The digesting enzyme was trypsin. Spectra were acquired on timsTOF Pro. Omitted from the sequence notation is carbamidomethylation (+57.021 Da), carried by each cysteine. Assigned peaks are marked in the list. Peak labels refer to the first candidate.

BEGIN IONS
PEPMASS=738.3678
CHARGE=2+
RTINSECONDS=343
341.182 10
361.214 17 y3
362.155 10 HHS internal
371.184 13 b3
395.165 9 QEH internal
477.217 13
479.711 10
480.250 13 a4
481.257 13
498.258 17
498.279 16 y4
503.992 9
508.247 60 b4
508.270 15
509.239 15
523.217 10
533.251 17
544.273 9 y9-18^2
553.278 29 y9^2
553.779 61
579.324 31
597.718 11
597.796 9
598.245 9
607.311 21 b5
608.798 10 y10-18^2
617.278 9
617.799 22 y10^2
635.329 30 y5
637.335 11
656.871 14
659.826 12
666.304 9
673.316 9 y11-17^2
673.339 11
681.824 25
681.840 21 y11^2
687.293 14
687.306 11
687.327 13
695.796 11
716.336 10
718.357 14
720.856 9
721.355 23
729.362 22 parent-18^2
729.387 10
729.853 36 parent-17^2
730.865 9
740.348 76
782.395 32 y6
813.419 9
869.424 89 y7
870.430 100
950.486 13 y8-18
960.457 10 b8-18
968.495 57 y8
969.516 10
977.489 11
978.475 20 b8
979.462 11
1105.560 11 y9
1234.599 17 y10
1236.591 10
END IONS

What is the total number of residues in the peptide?
12 residues.

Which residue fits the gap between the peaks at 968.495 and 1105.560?
The step is 137.065; histidine (H) has residue mass 137.059 and matches it.

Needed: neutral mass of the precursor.
By the relation M = (m/z − 1.00728) × 2, M is 1474.721 Da.

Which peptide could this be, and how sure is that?
LQEHVSFHHSVR
Confidence: confident